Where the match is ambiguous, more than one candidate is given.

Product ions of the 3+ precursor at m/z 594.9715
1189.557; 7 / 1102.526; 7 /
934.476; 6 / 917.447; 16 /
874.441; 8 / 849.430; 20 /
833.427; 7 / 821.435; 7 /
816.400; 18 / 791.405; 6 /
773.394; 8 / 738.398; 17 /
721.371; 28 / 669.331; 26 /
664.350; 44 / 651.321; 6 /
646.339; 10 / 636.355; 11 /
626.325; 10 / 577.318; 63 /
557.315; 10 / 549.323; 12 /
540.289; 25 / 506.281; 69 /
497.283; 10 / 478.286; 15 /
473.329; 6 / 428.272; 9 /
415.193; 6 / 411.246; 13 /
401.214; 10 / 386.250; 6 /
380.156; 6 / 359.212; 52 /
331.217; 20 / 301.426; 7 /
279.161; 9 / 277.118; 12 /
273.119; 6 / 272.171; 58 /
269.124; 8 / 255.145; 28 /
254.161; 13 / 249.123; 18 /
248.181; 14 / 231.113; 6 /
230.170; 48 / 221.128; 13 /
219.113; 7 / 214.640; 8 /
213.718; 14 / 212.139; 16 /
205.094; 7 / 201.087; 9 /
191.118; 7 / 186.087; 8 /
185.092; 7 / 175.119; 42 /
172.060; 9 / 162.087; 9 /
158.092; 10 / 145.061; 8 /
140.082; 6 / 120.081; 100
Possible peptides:
#1 [+229.1629]-EFASGQTFEERPR [99%]
Modified residues: a TMT 6/10/11-plex tag on the N-terminus
Monoisotopic mass: 1781.8900 Da
Precursor error: +1.5 ppm
Explained intensity: 82%
Bond coverage: 11 of 12
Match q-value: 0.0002
Protein match: Leucine zipper putative tumor suppressor 1 (Lzts1, P60853)
Position in protein: 288-300
Measured neutral mass: 1781.893 Da
Labelled peaks: 120.081 imm F | 506.281 b2 | 577.318 b3 | 272.171 y2 | 359.212 b1 | 230.170 whole tag | 664.350 b4 | 175.119 y1 | 255.145 y2-NH3 | 721.371 b5 | 669.331 y5-NH3 | 540.289 y4-NH3 | 331.217 a1 | 849.430 b6 | 249.123 internal TF | 816.400 y6-NH3 | 917.447 y7-NH3 | 478.286 a2 | 254.161 y2-H2O | 411.246 y3-NH3 | 221.128 internal TF-CO | 549.323 a3 | 277.118 internal FE | 636.355 a4 | 158.092 y1-NH3 | 646.339 b4-H2O | 557.315 y4 | 279.161 y4++ | 428.272 y3 | 145.061 internal SG | 186.087 internal GQ | 214.640 y3++ | 1189.557 y10-NH3 | 821.435 a6 | 191.118 internal FA-CO | 219.113 internal FA | 833.427 y6 | 1102.526 y9-NH3 | 273.119 internal SGQ | 934.476 y7 | 415.193 internal EER | 231.113 internal TF-H2O

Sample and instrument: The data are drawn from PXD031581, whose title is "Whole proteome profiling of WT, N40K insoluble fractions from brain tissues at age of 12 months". The sample derives from Mus musculus. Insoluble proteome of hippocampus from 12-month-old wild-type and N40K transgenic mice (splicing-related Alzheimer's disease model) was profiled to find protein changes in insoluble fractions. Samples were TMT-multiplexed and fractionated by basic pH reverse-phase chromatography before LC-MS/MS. Sample details: run type: fraction series; material: hippocampus; time: 12 months of age; extract: RIPA-insoluble fraction (8 M urea, 2% SDS); tmt mix: wild type and N40K transgenic; fraction: 30. Digestion: trypsin. Setup: Q Exactive HF, HCD.